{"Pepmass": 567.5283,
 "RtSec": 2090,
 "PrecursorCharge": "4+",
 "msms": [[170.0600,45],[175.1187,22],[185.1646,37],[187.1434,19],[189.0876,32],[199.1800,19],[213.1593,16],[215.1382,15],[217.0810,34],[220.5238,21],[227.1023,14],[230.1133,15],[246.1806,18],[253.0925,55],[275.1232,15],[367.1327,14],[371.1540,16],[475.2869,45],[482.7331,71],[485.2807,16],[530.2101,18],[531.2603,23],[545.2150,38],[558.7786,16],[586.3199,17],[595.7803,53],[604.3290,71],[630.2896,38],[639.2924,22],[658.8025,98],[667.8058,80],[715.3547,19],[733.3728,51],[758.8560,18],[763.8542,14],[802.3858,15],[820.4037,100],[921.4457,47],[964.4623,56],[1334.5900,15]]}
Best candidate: DHNIRAQEPESGLSEETQVK (firm)
Mods: none
Molecular formula: C93H151N29O37
Calculated mass: 2266.0826 Da
Precursor mass error: +0.7 ppm
Explained intensity: 72%
Cleavages seen: 12 of 19
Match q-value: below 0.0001
From protein: DNA-dependent protein kinase catalytic subunit (PRKDC, P78527)
Position in protein: 4086-4105
Neutral mass: 2266.084 Da
Peak assignments:
mz,ion
189.0876,int ES-CO
217.0810,int ES
227.1023,int EP
230.1133,int TQ
246.1806,y_2
253.0925,b_2
367.1327,b_3
371.1540,int PESG
475.2869,y_4
482.7331,b_8++
531.2603,b_9++
586.3199,y_5-H2O
595.7803,b_10++
604.3290,y_5
630.2896,b_11-H2O++
639.2924,b_11++
658.8025,b_12-H2O++
667.8058,b_12++
715.3547,y_6-H2O
733.3728,y_6
758.8560,b_14-H2O++
802.3858,y_7-H2O
820.4037,y_7
964.4623,b_8

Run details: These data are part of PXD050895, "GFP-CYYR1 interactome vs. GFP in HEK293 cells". In terms of species, the sample is from Homo sapiens. The proteins had been digested by trypsin. MS/MS on Q Exactive HF-X, fragmentation by HCD.